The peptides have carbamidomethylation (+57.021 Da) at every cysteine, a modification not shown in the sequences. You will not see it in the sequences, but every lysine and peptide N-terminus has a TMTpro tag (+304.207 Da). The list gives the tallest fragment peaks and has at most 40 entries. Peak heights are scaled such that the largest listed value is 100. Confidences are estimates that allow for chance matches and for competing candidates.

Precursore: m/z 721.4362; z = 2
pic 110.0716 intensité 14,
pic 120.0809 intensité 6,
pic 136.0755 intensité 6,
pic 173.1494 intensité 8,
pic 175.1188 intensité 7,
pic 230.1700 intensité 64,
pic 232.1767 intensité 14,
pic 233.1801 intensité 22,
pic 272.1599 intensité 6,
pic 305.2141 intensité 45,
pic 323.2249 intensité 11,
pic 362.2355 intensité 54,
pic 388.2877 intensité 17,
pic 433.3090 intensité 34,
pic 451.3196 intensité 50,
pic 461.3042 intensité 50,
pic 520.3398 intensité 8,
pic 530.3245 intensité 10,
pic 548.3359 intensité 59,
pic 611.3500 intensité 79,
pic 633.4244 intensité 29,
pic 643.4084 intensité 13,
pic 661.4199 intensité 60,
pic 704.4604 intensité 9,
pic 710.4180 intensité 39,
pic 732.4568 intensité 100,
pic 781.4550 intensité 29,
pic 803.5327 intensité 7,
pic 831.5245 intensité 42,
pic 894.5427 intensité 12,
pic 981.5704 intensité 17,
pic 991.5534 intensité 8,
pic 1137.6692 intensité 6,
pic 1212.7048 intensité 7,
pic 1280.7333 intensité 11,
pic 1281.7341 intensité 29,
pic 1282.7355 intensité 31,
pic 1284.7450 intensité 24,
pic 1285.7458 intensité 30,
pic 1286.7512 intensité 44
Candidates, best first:
* GVSLAVCK	confident, 99%
Mass error: -2.9 ppm | Bonds covered: 7 of 7 | Observed mass: 1440.858 Da | Specificity: one end was not made by the enzyme | Residues whose order the peaks leave open: none
Annotation:
b5+: 732.46
y2+: 611.35
b4+: 661.42
b3+: 548.34
b1+: 362.24
y1+: 451.32
b2+: 461.30
tag ion: 305.21
b6+: 831.52
y3+: 710.42
a2+: 433.31
y4+: 781.46
a4+: 633.42
y6+: 981.57
b4-H2O+: 643.41
y5+: 894.54
b3-H2O+: 530.32
a5+: 704.46
b7+: 991.55
a3+: 520.34
a6+: 803.53
internal SLA: 272.16

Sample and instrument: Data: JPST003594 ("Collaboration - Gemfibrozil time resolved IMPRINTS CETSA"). The sample was prepared from Homo sapiens. Sample details: strain: PC3; fraction: 17. Enzyme used for proteolysis: trypsin. Acquisition details: instrument Q Exactive, fragmentation HCD.